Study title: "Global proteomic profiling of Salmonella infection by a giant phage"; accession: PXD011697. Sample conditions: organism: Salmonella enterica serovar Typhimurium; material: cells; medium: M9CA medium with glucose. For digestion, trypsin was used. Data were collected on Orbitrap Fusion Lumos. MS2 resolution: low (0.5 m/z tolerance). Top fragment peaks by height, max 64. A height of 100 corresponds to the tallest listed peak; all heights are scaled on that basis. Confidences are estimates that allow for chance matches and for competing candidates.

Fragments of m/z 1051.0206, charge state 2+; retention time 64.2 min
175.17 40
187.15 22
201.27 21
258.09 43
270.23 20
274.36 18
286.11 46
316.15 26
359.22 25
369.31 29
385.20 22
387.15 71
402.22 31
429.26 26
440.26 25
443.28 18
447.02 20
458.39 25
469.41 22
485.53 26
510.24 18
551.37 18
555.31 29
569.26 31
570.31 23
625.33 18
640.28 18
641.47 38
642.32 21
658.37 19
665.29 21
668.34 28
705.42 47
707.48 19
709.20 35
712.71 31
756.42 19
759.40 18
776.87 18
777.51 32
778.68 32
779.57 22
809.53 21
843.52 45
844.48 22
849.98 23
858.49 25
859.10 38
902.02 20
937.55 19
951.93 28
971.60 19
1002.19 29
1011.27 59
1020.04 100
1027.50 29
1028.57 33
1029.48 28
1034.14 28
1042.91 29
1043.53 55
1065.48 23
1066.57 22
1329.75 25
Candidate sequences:
  AEGEVSLSSLTGQHGVM[Oxidation]QVR: firm, 99%
Mods: oxidation on M17; Molecular formula: C86H145N27O32S; Theoretical neutral mass: 2100.0270 Da; Precursor mass error: -0.2 ppm; Matched intensity: 22%; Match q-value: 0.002
Marked peaks: y1 = 175.17, b3 = 258.09, a4 = 359.22, y3-NH3 = 385.20, b4 = 387.15, y3 = 402.22, b6-H2O = 555.31, a7 = 658.37, b7-H2O = 668.34, y6 = 705.42, b16++ = 776.87, y9 = 1027.50